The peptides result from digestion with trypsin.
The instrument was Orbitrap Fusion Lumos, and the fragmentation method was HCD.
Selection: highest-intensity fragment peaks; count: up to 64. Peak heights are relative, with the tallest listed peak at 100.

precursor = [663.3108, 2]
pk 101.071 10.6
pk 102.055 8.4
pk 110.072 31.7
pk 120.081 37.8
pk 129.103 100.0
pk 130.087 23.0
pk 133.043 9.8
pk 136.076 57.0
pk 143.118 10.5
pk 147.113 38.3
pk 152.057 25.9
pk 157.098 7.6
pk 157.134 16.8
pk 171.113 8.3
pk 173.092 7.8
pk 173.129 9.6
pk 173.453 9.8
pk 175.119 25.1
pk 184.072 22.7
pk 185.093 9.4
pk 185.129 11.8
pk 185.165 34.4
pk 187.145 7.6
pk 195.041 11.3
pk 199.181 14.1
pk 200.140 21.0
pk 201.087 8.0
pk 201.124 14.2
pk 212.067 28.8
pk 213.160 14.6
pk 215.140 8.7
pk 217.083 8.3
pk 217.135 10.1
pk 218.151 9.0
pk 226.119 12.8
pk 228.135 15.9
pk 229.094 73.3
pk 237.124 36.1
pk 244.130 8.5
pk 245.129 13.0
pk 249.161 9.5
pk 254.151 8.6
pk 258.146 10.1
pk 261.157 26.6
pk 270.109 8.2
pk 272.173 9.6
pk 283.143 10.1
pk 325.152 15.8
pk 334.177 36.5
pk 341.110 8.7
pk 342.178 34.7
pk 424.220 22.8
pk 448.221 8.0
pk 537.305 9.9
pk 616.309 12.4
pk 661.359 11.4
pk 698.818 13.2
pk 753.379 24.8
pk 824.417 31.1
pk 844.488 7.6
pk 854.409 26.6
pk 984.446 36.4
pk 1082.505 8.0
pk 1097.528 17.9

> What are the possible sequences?
NNLC(cam)ASELYNK (0.99)

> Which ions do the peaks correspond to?
129.103 y1-H2O; 229.094 b2; 136.076 imm(Y); 147.113 y1; 984.446 y8; 342.178 b3; 824.417 y7; 212.067 b2-NH3; 261.157 y2; 753.379 y6; 130.087 y1-NH3; 424.220 y3; 1097.528 y9; 325.152 b3-NH3; 537.305 y4; 133.043 imm(C(cam)); 244.130 y2-NH3; 102.055 imm(E)

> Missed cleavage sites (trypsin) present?
None were missed.

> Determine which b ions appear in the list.
b2 and b3.

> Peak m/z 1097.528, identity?
Ion y9 is the peak at m/z 1097.528: the last 9 residues (LCASELYNK), charge 1+.